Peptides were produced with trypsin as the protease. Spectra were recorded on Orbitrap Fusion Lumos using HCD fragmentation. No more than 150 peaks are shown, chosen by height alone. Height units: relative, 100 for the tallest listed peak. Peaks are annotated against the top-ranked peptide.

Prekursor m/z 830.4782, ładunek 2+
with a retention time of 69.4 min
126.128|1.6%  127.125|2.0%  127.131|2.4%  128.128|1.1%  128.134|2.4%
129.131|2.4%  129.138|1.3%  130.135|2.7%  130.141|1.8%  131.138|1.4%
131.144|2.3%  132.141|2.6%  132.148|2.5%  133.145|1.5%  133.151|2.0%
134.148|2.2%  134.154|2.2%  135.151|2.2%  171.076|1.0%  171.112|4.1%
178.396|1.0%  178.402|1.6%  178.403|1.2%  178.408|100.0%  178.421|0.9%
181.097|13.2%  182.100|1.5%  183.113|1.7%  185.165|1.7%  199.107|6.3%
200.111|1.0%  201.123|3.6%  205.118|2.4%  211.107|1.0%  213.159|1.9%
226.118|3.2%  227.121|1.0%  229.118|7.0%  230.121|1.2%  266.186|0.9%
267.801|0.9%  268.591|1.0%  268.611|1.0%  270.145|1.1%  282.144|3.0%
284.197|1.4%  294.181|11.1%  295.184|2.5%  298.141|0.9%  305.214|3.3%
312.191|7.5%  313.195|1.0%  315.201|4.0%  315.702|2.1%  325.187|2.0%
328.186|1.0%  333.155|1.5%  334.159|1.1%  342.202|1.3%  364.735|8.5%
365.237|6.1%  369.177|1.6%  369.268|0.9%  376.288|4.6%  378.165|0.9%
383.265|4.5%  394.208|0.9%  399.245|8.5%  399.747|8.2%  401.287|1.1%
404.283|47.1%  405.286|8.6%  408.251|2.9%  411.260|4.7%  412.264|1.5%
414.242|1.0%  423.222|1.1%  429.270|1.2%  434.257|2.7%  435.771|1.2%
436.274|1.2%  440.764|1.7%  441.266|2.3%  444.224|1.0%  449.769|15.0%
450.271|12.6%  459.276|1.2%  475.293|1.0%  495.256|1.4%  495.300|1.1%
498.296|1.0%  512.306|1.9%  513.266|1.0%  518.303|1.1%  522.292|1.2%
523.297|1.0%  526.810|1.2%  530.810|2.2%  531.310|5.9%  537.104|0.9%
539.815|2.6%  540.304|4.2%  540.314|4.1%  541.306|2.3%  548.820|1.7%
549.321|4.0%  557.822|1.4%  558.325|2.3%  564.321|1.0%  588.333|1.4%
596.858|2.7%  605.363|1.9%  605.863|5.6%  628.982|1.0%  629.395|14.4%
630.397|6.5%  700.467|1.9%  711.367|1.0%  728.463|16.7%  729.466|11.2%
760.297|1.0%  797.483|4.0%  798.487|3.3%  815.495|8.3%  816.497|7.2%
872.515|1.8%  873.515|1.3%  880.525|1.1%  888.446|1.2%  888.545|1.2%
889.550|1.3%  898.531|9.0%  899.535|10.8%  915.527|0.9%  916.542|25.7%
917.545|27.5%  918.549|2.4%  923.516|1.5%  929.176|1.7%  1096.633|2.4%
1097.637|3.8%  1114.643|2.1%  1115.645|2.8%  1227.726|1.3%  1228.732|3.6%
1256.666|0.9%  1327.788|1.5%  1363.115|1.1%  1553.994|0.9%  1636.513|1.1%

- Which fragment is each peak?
  205.118 [y2], 1256.666 [y12], 404.283 [b1], 629.395 [b3], 728.463 [b4], 815.495 [b5], 916.542 [b6], 1114.643 [b8], 1227.726 [b9], 797.483 [b5-18], 898.531 [b6-18], 1096.633 [b8-18], 376.288 [a1], 700.467 [a4], 888.545 [a6], 294.181 [int. PTL-18], 312.191 [int. PTL], 325.187 [int. PQV], 328.186 [int. VEV], 342.202 [int. LVE], 411.260 [int. PTLV], 513.266 [int. PQVST], 540.304 [int. PTLVE], 305.214 [tag ion], 126.128 [tag reporter], 127.125 [tag reporter], 127.131 [tag reporter], 128.128 [tag reporter], 128.134 [tag reporter], 129.131 [tag reporter], 129.138 [tag reporter], 130.135 [tag reporter], 130.141 [tag reporter], 131.138 [tag reporter], 131.144 [tag reporter], 132.141 [tag reporter], 132.148 [tag reporter], 133.145 [tag reporter], 133.151 [tag reporter], 134.148 [tag reporter], 134.154 [tag reporter], 135.151 [tag reporter], 295.184 [int. PTL-18+i], 313.195 [int. PTL+i], 405.286 [b1+i], 412.264 [int. PTLV+i], 541.306 [int. PTLVE+i], 630.397 [b3+i], 729.466 [b4+i], 798.487 [b5-18+i], 816.497 [b5+i], 889.550 [a6+i], 917.545 [b6+i], 918.549 [b6+2i], 1115.645 [b8+i]

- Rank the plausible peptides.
  (+304.21)-VPQVSTPTLVEVS - 0.99

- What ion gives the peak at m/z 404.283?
  The peak at m/z 404.283 comes from b1, that is, the first residue (V), charge 1+.

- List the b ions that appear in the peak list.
  b1, b3, b4, b5, b6, b8 and b9.

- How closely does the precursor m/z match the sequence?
  Theory gives m/z 830.4780; the error is then +0.2 ppm.

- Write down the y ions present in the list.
  y2 and y12.